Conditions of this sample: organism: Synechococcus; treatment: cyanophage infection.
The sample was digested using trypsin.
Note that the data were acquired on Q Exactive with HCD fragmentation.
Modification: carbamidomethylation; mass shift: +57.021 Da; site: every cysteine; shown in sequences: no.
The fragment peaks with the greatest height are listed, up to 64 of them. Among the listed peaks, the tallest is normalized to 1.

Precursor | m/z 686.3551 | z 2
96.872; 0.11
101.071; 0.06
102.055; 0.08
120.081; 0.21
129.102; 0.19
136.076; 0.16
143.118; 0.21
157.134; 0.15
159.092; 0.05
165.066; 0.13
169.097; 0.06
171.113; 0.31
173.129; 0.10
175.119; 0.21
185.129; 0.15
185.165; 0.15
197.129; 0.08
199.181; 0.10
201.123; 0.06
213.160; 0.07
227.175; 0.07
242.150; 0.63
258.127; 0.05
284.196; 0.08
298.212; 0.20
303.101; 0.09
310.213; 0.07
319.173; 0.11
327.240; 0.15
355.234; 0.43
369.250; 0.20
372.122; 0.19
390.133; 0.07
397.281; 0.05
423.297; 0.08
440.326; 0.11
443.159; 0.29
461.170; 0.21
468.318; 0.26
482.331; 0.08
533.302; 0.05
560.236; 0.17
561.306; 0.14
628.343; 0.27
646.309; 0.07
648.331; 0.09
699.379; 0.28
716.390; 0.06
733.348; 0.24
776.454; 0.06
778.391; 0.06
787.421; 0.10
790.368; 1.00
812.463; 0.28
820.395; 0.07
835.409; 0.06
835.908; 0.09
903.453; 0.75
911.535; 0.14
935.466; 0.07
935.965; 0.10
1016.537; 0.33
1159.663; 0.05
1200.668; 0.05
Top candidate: (+42.01)-MESAVLAPVQER (very strong, 99%)
Chemical formula: C58H98N16O20S
Calculated mass: 1370.6864 Da
Precursor error: +6.7 ppm
Intensity explained: 23%
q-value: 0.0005
Residues the ladder does not order: M1-E2, P8-E11
Fragment assignments:
96.872; 0.11 n/a
101.071; 0.06 imm(Q)
102.055; 0.08 imm(E)
120.081; 0.21 n/a
129.102; 0.19 n/a
136.076; 0.16 n/a
143.118; 0.21 n/a
157.134; 0.15 n/a
159.092; 0.05 n/a
165.066; 0.13 n/a
169.097; 0.06 n/a
171.113; 0.31 n/a
173.129; 0.10 n/a
175.119; 0.21 y1
185.129; 0.15 n/a
185.165; 0.15 n/a
197.129; 0.08 n/a
199.181; 0.10 n/a
201.123; 0.06 n/a
213.160; 0.07 n/a
227.175; 0.07 n/a
242.150; 0.63 n/a
258.127; 0.05 n/a
284.196; 0.08 int(AVL)
298.212; 0.20 n/a
303.101; 0.09 b2
310.213; 0.07 n/a
319.173; 0.11 n/a
327.240; 0.15 n/a
355.234; 0.43 n/a
369.250; 0.20 n/a
372.122; 0.19 b3-H2O
390.133; 0.07 b3
397.281; 0.05 n/a
423.297; 0.08 n/a
440.326; 0.11 n/a
443.159; 0.29 b4-H2O
461.170; 0.21 b4
468.318; 0.26 n/a
482.331; 0.08 n/a
533.302; 0.05 n/a
560.236; 0.17 b5
561.306; 0.14 n/a
628.343; 0.27 y5
646.309; 0.07 n/a
648.331; 0.09 n/a
699.379; 0.28 y6
716.390; 0.06 n/a
733.348; 0.24 n/a
776.454; 0.06 n/a
778.391; 0.06 n/a
787.421; 0.10 n/a
790.368; 1.00 n/a
812.463; 0.28 y7
820.395; 0.07 n/a
835.409; 0.06 n/a
835.908; 0.09 n/a
903.453; 0.75 n/a
911.535; 0.14 y8
935.466; 0.07 n/a
935.965; 0.10 n/a
1016.537; 0.33 n/a
1159.663; 0.05 n/a
1200.668; 0.05 n/a
Likely co-fragmented peptide: AVALLLGGDIEGSR (2+, m/z 685.89): 171.113: b2 | 242.150: b3 | 319.173: y3 | 355.234: b4 | 468.318: b5 | 733.348: y7 | 790.368: y8 | 903.453: y9 | 1016.537: y10